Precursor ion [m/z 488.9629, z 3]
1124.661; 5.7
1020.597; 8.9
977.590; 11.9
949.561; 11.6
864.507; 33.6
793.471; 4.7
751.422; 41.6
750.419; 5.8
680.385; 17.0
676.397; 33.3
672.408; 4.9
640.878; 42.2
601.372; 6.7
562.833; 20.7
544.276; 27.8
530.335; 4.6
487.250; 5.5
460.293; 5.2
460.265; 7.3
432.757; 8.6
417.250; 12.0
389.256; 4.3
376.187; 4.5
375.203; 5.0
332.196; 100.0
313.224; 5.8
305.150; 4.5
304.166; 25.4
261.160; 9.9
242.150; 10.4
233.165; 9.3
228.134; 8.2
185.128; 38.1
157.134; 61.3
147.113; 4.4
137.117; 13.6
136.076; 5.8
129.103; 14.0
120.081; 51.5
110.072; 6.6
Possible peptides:
* LAGVFLLAK(+8)PDFR(+10) - very strong
Mods: a heavy SILAC label on K9 and a heavy SILAC label on R13
Molecular formula: C58[13C]12H111N11[15N]6O16
Calculated monoisotopic mass: 1463.8619 Da
Precursor error: +3.4 ppm
Intensity explained: 83%
Identified fragments: immonium F 120.08, a2 157.13, b2 185.13, int(AGV) 228.13, int(FL-CO) 233.17, b3 242.15, int(FL) 261.16, int(GVF) 304.17, y2 332.20, int(AGVF) 375.20, int(GVFL) 417.25, y7++ 432.76, y4 544.28, y9++ 562.83, b6 601.37, b12++ 640.88, y12++ 676.40, y5 680.39, y6 751.42, y7 864.51, y8 977.59, y9 1124.66

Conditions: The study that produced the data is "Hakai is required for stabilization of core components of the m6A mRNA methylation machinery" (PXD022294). Taxon: Drosophila melanogaster. Recorded for this sample: strain: S2R+; material: cells; silac mix: Hakai knockdown (heavy) vs lacZ control knockdown (light), forward. Digested with trypsin. Precursors were fragmented using HCD; instrument: Q Exactive Plus.